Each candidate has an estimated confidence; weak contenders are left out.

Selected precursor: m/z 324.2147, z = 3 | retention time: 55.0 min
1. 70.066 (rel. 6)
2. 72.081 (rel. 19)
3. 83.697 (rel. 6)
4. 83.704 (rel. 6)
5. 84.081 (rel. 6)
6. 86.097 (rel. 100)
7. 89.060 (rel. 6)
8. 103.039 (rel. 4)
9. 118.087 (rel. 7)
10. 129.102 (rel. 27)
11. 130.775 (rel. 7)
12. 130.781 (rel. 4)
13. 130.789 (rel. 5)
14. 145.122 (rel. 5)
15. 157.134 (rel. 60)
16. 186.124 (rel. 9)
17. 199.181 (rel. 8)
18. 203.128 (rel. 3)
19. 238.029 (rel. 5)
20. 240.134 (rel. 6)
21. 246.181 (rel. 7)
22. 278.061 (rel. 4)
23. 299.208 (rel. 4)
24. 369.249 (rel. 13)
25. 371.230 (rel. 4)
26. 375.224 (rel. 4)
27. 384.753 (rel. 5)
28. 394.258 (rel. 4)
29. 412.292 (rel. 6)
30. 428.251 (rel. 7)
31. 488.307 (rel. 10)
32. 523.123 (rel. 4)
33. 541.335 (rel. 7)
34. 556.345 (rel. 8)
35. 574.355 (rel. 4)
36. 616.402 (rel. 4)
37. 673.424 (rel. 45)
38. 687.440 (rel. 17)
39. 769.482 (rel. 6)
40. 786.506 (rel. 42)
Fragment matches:
72.081 imm V
84.081 imm K-17
86.097 imm L/I
118.087 y1
157.134 a2
186.124 int GK
246.181 y2
299.208 int LGK
371.230 int KIE
375.224 y3
384.753 y7-18^2+
412.292 int LLGK
428.251 int GKIE
488.307 y4
616.402 y5
673.424 y6
769.482 y7-17
786.506 y7
ID: ALLGKIEKV (99%)
Theoretical neutral mass: 969.6223 Da; Error: +0.0 ppm; Bond coverage: 7 of 8; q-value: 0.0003; Order taken from the database: A1-L2

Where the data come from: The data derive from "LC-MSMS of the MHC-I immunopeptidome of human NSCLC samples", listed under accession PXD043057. In terms of species, the sample is from Homo sapiens. The sample: material: lung tumor tissue; clinical group: non-small cell lung carcinoma; extract: MHC class I immunoprecipitation (W6/32), eluted peptides. The peptides were measured without protease digestion. MS instrument: orbitrap.